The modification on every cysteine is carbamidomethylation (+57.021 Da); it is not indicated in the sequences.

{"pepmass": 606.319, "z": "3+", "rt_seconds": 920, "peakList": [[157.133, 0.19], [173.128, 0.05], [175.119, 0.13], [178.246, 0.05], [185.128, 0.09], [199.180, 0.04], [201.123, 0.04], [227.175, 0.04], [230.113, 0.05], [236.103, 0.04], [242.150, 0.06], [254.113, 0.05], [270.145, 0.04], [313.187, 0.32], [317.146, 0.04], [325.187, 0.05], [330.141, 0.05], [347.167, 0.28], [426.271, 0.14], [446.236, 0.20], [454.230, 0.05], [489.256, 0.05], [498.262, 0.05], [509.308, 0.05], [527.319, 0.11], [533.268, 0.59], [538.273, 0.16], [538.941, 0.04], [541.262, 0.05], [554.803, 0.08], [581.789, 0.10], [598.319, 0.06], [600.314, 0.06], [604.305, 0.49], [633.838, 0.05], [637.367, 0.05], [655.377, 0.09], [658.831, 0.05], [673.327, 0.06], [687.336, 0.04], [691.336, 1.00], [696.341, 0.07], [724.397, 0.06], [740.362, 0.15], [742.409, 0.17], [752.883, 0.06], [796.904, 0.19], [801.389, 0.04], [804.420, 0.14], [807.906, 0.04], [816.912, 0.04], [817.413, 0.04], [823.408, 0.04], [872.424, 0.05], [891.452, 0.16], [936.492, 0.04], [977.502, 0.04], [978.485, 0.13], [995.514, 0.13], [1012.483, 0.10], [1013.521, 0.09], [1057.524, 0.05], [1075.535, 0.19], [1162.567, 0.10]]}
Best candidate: AIQLTQSPSSLSASVGDR
Confidence: 0.99
PTMs: none
Formula: C75H129N23O29
Matched intensity: 81%
Bond coverage: 15 of 17
Identified fragments:
157.133: a2
173.128: int(SL-28)
175.119: y1
185.128: b2
201.123: int(SL)
230.113: int(TQ)
242.150: int(IQ)
313.187: b3
317.146: int(TQS)
330.141: y3-17
347.167: y3
426.271: b4
446.236: y4
509.308: b5-18
527.319: b5
533.268: y5
538.273: y11^2+
581.789: y12^2+
600.314: prec-18^3+
604.305: y6
637.367: b6-18
655.377: b6
673.327: y7-18
687.336: y14-18^2+
691.336: y7
696.341: y14^2+
724.397: b7-18
742.409: b7
752.883: y15^2+
804.420: y8
807.906: y16-18^2+
816.912: y16^2+
817.413: y16^2+ iso1
891.452: y9
978.485: y10
995.514: b10-18
1013.521: b10
1057.524: y11-18
1075.535: y11
1162.567: y12

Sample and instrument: The origin of the sample is Homo sapiens. Proteolytic enzyme: trypsin. Instrument: Orbitrap Fusion Lumos; fragmentation: HCD.